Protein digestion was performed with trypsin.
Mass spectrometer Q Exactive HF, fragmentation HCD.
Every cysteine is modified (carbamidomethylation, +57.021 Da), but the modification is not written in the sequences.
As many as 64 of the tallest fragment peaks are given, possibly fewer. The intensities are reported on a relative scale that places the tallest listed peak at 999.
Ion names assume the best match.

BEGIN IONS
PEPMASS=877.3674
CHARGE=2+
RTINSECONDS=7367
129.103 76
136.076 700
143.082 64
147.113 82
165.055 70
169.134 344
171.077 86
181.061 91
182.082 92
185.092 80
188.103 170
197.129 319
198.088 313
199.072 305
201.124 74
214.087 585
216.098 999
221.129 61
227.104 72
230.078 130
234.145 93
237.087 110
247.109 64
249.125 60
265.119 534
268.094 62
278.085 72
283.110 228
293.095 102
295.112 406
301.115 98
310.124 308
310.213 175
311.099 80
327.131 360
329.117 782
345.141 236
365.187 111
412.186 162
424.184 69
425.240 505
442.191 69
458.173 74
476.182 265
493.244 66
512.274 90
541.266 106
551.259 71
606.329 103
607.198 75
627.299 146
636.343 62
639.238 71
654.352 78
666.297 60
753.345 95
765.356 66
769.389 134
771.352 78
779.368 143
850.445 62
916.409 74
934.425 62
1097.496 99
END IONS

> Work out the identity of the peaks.
imm(Y) at 136.076, int(PV-CO) at 169.134, y1 at 182.082, a2 at 188.103, int(PV) at 197.129, b2-H2O at 198.088, b2-NH3 at 199.072, b2 at 216.098, int(EP) at 227.104, y2-CH4SO at 265.119, int(FM[Oxidation]) at 295.112, int(PVL) at 310.213, b3-H2O at 327.131, y2 at 329.117, b3 at 345.141, y3-CH4SO at 412.186, b4-H2O at 424.184, int(PVLD) at 425.240, b4 at 442.191, y3-H2O at 458.173, y3 at 476.182, int(PVLDS) at 512.274, b5 at 541.266, int(PVLDSD) at 627.299, b6-H2O at 636.343, y4 at 639.238, b6 at 654.352, b11-H2O at 1097.496

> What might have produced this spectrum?
NTEPVLDSDGSYFM[Oxidation]Y (confidence 0.99)

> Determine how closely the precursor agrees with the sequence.
Theoretical m/z = 877.3667, thus error = +0.8 ppm.

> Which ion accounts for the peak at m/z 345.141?
m/z 345.141 is assigned as b3, that is, the first 3 residues (NTE), charge 1+.